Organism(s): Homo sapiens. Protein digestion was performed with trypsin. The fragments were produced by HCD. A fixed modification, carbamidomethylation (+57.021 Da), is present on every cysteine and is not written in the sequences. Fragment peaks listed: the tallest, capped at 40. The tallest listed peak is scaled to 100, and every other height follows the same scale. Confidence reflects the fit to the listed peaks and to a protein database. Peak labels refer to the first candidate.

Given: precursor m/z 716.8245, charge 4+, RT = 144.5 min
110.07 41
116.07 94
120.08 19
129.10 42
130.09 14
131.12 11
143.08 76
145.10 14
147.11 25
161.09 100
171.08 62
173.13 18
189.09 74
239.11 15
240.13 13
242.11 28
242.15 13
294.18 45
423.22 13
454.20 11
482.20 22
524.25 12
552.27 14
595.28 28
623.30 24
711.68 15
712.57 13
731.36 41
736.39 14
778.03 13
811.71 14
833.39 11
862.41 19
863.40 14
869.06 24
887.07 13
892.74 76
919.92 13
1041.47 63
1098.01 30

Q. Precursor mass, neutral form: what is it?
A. Result 2863.269 Da; calc: (m/z − 1.00728) × 4.

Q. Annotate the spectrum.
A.
110.07  immonium H
120.08  immonium F
129.10  y1-18
130.09  y1-17
147.11  y1
161.09  a2
171.08  b2-18
189.09  b2
239.11  TH internal
242.11  b3-18
294.18  y2
423.22  y3
552.27  y4
623.30  y5
712.57  precursor-17^4+
731.36  y12^2+
736.39  y6
778.03  y20^3+
811.71  y21^3+
862.41  y14^2+
869.06  y23^3+
892.74  y24^3+
919.92  y15^2+
1041.47  y18^2+
1098.01  y19^2+

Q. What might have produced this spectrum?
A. STAGDTHLGGEDFDN[+0.9840]RMVSHLAEEFK
Conf.: 90%

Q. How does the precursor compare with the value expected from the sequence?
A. That is an error of -1.0 ppm, since the calculated m/z is 716.8253.